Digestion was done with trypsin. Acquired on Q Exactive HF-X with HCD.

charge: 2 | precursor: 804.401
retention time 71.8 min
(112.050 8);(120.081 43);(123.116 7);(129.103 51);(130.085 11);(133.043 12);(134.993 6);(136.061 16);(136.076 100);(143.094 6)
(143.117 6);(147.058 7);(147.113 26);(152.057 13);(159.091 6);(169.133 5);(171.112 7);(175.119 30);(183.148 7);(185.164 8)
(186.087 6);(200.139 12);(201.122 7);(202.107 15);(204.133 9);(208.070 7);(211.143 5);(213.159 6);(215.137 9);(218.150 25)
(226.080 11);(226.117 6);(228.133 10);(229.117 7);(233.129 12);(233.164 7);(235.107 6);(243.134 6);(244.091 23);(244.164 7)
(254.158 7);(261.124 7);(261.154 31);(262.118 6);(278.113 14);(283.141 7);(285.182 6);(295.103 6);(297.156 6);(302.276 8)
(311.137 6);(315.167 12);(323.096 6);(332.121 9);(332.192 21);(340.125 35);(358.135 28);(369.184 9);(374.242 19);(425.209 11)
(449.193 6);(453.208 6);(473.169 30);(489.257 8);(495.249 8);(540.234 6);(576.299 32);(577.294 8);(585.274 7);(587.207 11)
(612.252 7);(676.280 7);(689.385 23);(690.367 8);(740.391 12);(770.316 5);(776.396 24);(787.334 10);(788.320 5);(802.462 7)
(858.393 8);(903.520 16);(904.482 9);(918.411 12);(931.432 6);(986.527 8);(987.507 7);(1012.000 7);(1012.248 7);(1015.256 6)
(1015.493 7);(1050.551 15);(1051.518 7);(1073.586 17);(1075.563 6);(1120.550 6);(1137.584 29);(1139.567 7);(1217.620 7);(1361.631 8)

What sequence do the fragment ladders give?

From precursor m/z 804.401 and charge 2+, the neutral mass comes to 1606.787 Da.

y series, read from the C-terminus, beginning at water plus a proton (19.018):
y1 147.113: +128.095 = K
y2 204.133: +57.020 = G
y3 261.154: +57.021 = G
y4 374.242: +113.088 = L/I
y5 489.257: +115.015 = D
y6 576.299: +87.042 = S
y7 689.385: +113.086 = L/I
y8 802.462: +113.077 = L/I
y9 903.520: +101.058 = T
y10 1050.551: +147.031 = M(+15.99)
y11 1137.584: +87.033 = S
Last y -> MH+ (whole peptide): 470.21 = unidentified residues

The b ladder begins at 1.007 (a proton) and is read from the N-terminus:
b2 244.091: +243.084 = a gap that fits D + Q, or E + N, or G + W (order open)
b3 358.135: +114.044 = N

Given the precursor mass, the b ion at 358.135 and the y ion at 1137.584 break bonds that are 113.08 apart: L/I

What the steps support is [243.084 Da]NLSM[+15.9949]TLLSDLGGK; they leave the rest open. Read L as L or I.

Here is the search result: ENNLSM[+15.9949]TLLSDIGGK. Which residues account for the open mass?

Gap 243.084 -> EN (243.086)
The whole peptide comes to 1606.787 Da, against 1606.787 measured.

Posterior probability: 99%
Peak assignments: 129.103 y1-H2O, 340.125 b3-H2O, 576.299 y6, 261.154 y3, 1137.584 y11, 358.135 b3, 147.113 y1, 689.385 y7, 244.091 b2, 374.242 y4, 1073.586 y11-CH4SO, 903.520 y9, 1050.551 y10, 315.167 internal NLS, 226.080 b2-H2O, 130.085 y1-NH3, 228.133 internal IGG, 204.133 y2, 489.257 y5, 802.462 y8, 1015.493 b9-NH3, 297.156 internal NLS-H2O, 453.208 b4-H2O, 1120.550 y11-NH3, 540.234 b5-H2O, 788.320 b7-H2O